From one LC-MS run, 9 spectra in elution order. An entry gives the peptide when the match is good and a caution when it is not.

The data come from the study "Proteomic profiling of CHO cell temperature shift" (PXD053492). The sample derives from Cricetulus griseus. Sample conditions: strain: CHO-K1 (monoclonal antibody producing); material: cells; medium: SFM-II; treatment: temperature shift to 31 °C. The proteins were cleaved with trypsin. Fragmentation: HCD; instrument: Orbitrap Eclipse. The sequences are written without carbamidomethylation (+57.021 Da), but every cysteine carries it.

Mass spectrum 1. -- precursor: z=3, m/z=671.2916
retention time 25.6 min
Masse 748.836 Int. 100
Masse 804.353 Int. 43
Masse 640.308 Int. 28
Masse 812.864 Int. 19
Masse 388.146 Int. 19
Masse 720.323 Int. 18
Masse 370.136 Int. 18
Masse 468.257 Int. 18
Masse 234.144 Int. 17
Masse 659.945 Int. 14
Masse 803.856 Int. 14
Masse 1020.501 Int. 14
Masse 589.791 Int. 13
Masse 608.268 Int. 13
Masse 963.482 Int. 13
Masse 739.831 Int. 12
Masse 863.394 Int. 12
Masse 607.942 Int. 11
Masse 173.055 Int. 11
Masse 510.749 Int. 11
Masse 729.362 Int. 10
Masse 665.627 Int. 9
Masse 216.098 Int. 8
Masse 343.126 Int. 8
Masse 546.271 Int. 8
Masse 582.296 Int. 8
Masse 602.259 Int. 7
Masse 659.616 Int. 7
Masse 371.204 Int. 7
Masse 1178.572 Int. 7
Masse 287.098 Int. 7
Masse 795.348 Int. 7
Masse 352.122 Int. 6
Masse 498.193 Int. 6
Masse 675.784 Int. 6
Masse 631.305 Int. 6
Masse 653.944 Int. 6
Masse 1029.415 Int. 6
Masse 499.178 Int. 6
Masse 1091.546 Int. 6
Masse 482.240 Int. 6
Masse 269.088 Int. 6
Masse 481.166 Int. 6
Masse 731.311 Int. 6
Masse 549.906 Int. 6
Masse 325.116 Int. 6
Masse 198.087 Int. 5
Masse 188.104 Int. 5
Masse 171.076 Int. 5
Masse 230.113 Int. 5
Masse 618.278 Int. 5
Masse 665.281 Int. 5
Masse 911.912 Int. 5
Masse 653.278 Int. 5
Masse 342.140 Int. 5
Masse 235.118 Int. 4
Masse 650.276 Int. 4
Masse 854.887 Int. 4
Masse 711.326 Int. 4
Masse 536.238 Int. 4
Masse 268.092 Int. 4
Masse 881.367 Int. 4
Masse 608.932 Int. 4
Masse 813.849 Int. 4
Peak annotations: 482.240 -> y9^2+ | 546.271 -> y10^2+ | 589.791 -> y11^2+ | 665.281 -> precursor-H2O^3+ | 665.627 -> precursor-NH3^3+ | 854.887 -> y16^2+ | 881.367 -> b17-H2O^2+ | 963.482 -> y9 | 1091.546 -> y10 | 1178.572 -> y11
Rank 1: GMDGMNLDSQTERAEGSIT
Probability: 60%
Other contenders: n/a
Precursor neutral mass: 2010.853 Da

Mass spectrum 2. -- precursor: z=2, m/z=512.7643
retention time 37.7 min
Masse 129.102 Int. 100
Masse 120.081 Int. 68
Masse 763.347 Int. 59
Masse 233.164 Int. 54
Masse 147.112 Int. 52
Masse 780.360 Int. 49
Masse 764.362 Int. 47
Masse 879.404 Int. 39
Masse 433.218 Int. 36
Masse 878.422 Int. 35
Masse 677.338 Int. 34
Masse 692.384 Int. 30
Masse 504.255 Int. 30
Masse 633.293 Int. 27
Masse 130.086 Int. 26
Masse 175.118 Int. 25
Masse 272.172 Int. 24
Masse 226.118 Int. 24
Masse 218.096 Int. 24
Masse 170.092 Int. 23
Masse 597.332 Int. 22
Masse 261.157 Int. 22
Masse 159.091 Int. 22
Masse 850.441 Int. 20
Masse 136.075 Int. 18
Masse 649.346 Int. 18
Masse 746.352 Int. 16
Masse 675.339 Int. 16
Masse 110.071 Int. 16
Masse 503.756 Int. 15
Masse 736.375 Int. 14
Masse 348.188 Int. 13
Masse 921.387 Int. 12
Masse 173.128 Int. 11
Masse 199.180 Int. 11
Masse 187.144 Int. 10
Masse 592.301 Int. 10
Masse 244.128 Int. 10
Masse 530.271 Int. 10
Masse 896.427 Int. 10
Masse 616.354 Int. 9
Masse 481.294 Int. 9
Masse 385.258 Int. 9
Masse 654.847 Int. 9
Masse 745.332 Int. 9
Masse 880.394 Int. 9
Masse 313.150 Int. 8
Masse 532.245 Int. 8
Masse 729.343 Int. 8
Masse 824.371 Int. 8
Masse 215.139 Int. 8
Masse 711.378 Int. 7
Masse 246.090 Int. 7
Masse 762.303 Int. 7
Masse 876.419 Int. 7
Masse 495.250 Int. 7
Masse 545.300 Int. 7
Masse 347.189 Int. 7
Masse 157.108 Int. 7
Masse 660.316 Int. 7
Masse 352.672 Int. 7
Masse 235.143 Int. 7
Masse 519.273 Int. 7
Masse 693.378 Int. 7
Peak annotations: 120.081 -> imm. F | 129.102 -> y1-H2O | 130.086 -> y1-NH3 | 147.112 -> y1 | 244.128 -> y2-NH3 | 261.157 -> y2 | 348.188 -> y3 | 352.672 -> y6-NH3^2+ | 433.218 -> b3 | 495.250 -> y4 | 503.756 -> precursor-H2O^2+ | 504.255 -> precursor-NH3^2+ | 530.271 -> b4 | 592.301 -> y5 | 649.346 -> a5 | 660.316 -> b5-NH3 | 677.338 -> b5 | 736.375 -> a6 | 746.352 -> b6-H2O | 764.362 -> b6 | 878.422 -> b7
Rank 1: RFEPFSNK
Probability: 99%
Other contenders: n/a
Modifications: none
Precursor neutral mass: 1023.514 Da

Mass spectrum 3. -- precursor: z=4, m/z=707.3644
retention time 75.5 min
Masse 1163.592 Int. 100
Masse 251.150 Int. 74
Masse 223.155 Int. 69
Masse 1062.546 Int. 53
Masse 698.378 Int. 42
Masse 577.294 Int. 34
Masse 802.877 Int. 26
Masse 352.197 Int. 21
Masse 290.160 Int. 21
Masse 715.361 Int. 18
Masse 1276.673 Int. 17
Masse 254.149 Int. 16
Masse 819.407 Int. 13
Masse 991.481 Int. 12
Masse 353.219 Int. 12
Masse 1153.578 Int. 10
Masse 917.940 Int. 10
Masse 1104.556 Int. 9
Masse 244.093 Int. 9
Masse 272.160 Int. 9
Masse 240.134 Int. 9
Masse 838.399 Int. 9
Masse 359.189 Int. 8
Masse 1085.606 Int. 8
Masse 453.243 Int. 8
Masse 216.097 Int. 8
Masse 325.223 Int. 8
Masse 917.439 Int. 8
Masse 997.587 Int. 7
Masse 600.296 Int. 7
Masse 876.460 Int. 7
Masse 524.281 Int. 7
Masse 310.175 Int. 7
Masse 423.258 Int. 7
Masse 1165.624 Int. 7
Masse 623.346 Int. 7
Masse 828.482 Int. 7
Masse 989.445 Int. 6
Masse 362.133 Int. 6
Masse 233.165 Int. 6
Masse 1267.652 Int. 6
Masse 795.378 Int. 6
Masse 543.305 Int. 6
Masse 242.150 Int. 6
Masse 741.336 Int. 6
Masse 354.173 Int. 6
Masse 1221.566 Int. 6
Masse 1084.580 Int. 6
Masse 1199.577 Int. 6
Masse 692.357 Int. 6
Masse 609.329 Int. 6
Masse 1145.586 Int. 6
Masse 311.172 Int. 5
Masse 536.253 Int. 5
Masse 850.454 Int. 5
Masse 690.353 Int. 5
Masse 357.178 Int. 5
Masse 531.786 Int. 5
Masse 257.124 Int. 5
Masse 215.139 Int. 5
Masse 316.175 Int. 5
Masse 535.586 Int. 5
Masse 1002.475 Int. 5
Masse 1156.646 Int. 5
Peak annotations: none made
Rank 1: no reliable match
Precursor neutral mass: 2825.428 Da

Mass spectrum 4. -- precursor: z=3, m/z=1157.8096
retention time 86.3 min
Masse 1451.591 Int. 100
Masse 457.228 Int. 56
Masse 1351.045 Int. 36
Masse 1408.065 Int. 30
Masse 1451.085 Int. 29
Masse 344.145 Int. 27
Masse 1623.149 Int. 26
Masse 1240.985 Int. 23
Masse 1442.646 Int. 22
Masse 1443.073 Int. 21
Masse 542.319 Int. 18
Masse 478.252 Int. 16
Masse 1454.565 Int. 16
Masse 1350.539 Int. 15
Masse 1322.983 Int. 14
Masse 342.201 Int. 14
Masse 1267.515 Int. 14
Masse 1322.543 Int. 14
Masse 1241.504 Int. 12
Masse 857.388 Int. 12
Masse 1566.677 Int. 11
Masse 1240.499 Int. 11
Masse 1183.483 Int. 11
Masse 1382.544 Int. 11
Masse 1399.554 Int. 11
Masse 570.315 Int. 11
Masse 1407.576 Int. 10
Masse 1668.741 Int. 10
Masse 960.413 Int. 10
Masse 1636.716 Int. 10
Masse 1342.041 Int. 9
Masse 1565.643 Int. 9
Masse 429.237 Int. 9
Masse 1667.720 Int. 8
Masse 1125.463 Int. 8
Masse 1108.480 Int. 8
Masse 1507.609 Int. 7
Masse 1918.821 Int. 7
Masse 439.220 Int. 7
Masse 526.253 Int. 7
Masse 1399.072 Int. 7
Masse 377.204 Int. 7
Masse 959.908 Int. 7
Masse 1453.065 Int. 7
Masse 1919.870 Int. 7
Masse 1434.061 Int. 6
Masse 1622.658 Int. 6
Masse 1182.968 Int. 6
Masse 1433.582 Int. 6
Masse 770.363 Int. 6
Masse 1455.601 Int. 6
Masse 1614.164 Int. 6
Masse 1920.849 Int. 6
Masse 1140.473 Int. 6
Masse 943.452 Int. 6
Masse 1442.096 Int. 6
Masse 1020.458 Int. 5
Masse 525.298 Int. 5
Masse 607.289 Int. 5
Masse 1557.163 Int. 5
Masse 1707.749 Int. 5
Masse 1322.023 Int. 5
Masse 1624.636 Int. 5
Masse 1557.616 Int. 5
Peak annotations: 342.201 -> b3 | 344.145 -> int LDD | 377.204 -> y3 | 429.237 -> a4 | 439.220 -> b4-H2O | 457.228 -> b4 | 478.252 -> y4 | 542.319 -> a5 | 570.315 -> b5 | 607.289 -> y5 | 770.363 -> y6 | 857.388 -> y7 | 959.908 -> y17^2+ | 960.413 -> y17^2+ isotope | 1020.458 -> y8 | 1125.463 -> y20^2+ | 1182.968 -> y21^2+ | 1240.499 -> y22^2+ | 1267.515 -> y10 | 1322.023 -> y23^2+ | 1342.041 -> b25-H2O^2+ | 1350.539 -> y24^2+ | 1351.045 -> b25^2+ | 1382.544 -> y11 | 1407.576 -> y25^2+ | 1408.065 -> y25^2+ isotope | 1451.085 -> y26^2+ | 1451.591 -> y26^2+ isotope | 1507.609 -> y27^2+ | 1566.677 -> y13 | 1622.658 -> y29^2+ | 1623.149 -> y29^2+ isotope | 1667.720 -> y14 | 1918.821 -> y17
Rank 1: LLDDISNGYDDSEDGGHTLADCSYSYETTEK at M+1
Probability: 55%
Other contenders: LLDDISN[Deamidated]GYDDSEDGGHTLADCSYSYETTEK, 35%
The extra dalton could be deamidation or an isotope peak.
Precursor neutral mass: 3470.407 Da (M+1 peak)

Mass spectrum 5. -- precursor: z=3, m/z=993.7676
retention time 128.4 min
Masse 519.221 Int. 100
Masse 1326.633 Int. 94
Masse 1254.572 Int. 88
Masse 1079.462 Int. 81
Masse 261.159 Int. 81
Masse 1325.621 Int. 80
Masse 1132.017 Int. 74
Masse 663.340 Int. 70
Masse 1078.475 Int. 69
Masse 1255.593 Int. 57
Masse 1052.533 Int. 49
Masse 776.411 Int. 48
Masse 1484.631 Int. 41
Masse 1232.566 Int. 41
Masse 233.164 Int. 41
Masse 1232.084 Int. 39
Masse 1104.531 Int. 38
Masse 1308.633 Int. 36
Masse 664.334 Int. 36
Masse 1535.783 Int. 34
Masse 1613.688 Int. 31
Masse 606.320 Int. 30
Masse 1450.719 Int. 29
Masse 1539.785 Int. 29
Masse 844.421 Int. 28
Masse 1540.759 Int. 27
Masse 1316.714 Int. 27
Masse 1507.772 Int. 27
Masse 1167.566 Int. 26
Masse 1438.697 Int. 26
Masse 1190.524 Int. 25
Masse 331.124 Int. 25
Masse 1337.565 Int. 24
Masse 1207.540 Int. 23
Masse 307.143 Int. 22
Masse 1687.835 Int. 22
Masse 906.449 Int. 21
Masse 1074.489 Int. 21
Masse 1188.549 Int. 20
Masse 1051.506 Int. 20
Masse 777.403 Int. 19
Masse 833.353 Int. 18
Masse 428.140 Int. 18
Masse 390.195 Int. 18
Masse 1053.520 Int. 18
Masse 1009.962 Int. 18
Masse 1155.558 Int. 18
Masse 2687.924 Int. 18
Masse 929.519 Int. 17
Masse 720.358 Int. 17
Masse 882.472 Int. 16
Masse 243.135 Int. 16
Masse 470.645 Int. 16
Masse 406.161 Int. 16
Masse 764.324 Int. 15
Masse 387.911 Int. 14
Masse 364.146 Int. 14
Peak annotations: none made
Rank 1: unknown
Precursor neutral mass: 2978.281 Da

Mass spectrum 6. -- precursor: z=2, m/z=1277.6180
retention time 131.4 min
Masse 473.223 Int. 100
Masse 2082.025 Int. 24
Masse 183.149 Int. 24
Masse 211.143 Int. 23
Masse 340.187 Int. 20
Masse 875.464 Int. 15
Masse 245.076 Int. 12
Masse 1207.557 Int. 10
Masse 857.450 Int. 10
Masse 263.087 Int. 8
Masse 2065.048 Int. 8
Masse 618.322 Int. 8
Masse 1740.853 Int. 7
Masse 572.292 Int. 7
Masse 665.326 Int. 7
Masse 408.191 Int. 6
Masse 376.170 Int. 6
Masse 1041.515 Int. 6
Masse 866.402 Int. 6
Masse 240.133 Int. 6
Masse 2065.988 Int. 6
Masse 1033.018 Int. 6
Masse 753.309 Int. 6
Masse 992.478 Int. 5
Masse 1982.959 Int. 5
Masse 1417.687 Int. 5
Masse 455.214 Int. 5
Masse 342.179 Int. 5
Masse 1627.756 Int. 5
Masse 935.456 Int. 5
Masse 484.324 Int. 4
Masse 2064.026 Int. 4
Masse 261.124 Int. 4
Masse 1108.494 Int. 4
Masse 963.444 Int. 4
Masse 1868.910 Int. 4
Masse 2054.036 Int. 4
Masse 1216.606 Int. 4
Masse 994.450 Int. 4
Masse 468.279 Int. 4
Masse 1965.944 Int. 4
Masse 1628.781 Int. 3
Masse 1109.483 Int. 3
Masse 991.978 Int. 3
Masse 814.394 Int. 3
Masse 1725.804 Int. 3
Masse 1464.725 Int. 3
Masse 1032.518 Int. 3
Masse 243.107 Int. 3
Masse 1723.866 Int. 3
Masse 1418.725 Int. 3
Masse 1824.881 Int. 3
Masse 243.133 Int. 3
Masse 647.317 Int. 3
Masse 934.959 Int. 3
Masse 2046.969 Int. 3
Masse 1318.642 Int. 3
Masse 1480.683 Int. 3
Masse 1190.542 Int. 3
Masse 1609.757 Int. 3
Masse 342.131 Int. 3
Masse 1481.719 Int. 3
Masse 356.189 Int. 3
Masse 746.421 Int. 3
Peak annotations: 183.149 -> int PI-CO | 211.143 -> int PI | 240.133 -> b2-H2O | 243.107 -> int QN | 243.133 -> int LE | 245.076 -> y2-H2O | 261.124 -> int PY | 263.087 -> y2 | 340.187 -> int IPE | 342.131 -> int PED | 342.179 -> int QNV | 356.189 -> int IQN | 376.170 -> y3 | 408.191 -> int PYF | 455.214 -> y4-H2O | 473.223 -> y4 | 572.292 -> y5 | 647.317 -> b5-H2O | 665.326 -> b5 | 753.309 -> int PEDYTF | 814.394 -> y7 | 857.450 -> b7-H2O | 875.464 -> b7 | 934.959 -> b15^2+ | 935.456 -> b15^2+ isotope | 991.978 -> b16^2+ | 992.478 -> b16^2+ isotope | 1032.518 -> b17-H2O^2+ | 1033.018 -> b17-H2O^2+ isotope | 1041.515 -> b17^2+ | 1480.683 -> b12 | 1609.757 -> b13-H2O | 1627.756 -> b13 | 1740.853 -> b14 | 1868.910 -> b15 | 1965.944 -> b16-NH3 | 1982.959 -> b16 | 2054.036 -> a17 | 2064.026 -> b17-H2O | 2082.025 -> b17
Rank 1: EKPYFPIPEDYTFIQNVPLED
Probability: 99%
Other contenders: n/a
Modifications: none
Precursor neutral mass: 2553.221 Da

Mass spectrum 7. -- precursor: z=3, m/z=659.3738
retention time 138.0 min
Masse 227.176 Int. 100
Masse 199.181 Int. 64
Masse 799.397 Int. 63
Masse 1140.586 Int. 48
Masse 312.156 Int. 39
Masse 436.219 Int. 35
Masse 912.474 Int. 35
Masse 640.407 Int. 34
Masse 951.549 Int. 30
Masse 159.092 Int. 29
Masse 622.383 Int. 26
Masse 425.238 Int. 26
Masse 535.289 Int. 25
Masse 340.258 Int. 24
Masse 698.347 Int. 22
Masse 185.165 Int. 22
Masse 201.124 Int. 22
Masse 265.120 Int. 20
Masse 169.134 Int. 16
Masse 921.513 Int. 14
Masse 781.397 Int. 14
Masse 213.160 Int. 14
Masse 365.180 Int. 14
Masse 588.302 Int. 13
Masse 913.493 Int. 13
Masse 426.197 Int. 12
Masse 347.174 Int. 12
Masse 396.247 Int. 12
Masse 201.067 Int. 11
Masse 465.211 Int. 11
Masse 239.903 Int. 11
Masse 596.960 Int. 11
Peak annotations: 159.092 -> imm. W | 185.165 -> int IV-CO | 199.181 -> a2 | 213.160 -> int IV | 227.176 -> b2 | 265.120 -> int TY | 312.156 -> int PVD | 340.258 -> b3 | 347.174 -> y2-H2O | 365.180 -> y2 | 425.238 -> int PVDI | 426.197 -> int NPVD | 436.219 -> y3 | 535.289 -> y4 | 622.383 -> b6-H2O | 640.407 -> b6 | 698.347 -> y5 | 781.397 -> y6-H2O | 799.397 -> y6 | 912.474 -> y7 | 951.549 -> b9 | 1140.586 -> y9
Rank 1: LLIVSNPVDILTYVAW[Dioxidation]K
Probability: 70%
Other contenders: ILIVSNPVDILTYVAW[Dioxidation]K, 20%
These differ only by I and L, which have the same mass.
Precursor neutral mass: 1975.100 Da

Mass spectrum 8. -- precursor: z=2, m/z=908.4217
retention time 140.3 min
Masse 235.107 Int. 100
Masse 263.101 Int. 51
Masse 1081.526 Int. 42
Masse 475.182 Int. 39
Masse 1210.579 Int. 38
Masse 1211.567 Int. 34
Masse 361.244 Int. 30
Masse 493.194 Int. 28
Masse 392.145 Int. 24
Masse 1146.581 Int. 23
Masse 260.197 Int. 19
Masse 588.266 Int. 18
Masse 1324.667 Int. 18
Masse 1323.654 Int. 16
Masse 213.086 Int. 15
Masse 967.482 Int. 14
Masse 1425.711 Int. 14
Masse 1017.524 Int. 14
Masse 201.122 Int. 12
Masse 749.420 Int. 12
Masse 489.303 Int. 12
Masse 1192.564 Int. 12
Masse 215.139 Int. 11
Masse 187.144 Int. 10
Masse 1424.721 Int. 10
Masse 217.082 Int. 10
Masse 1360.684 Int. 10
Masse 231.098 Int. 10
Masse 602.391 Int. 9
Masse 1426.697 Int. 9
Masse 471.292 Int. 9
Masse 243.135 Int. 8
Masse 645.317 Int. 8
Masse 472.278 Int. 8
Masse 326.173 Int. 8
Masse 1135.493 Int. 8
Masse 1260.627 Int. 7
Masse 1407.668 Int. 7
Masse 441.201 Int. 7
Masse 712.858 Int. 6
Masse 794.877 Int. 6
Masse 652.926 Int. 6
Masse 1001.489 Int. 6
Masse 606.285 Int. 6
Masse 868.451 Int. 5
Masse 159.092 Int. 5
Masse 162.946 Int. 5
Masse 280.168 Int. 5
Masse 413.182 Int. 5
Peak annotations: 159.092 -> imm. W | 187.144 -> int TL-CO | 213.086 -> int ET-H2O | 215.139 -> int TL | 231.098 -> int ET | 235.107 -> a2 | 243.135 -> int LE | 260.197 -> y2 | 263.101 -> b2 | 361.244 -> y3 | 392.145 -> b3 | 471.292 -> y4-H2O | 472.278 -> y4-NH3 | 475.182 -> b4-H2O | 489.303 -> y4 | 493.194 -> b4 | 588.266 -> b5-H2O | 602.391 -> y5 | 606.285 -> b5 | 712.858 -> y11^2+ | 749.420 -> y6 | 967.482 -> y7 | 1081.526 -> y8 | 1146.581 -> y9-CH4SO | 1192.564 -> y9-H2O | 1210.579 -> y9 | 1323.654 -> y10 | 1324.667 -> y10 isotope | 1407.668 -> y11-NH3 | 1424.721 -> y11
Rank 1: DFETLENW[Dioxidation]M[Oxidation]LQTLK
Probability: 90%
Other contenders: n/a
Modifications: dioxidation on W8 and oxidation on M9
Precursor neutral mass: 1814.829 Da

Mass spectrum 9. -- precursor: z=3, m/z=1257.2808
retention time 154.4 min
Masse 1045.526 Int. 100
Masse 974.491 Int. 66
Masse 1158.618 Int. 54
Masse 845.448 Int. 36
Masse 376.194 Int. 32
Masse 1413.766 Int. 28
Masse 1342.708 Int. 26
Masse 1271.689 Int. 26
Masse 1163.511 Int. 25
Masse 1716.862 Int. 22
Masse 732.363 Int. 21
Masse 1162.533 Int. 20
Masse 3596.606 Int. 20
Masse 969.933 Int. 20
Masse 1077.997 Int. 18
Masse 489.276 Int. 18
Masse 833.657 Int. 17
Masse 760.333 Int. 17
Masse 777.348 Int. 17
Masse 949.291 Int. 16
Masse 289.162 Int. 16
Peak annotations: 289.162 -> y2 | 376.194 -> y3 | 489.276 -> y4 | 732.363 -> y6 | 845.448 -> y7 | 974.491 -> y8 | 1045.526 -> y9 | 1158.618 -> y10 | 1162.533 -> b11 | 1271.689 -> y11 | 1413.766 -> y13
Rank 1: QNFTDVATGEVFGDLTNEITAMAALLAELQDLSNR at M+2
Probability: 65%
Other contenders: QN[Deamidated]FTDVATGEVFGDLTNEITAMAALLAELQDLSNR at M+1, 15%; QNFTDVATGEVFGDLTN[Deamidated]EITAMAALLAELQDLSNR at M+1, 10%
The extra dalton could be deamidation or an isotope peak.
Precursor neutral mass: 3768.821 Da (M+2 peak)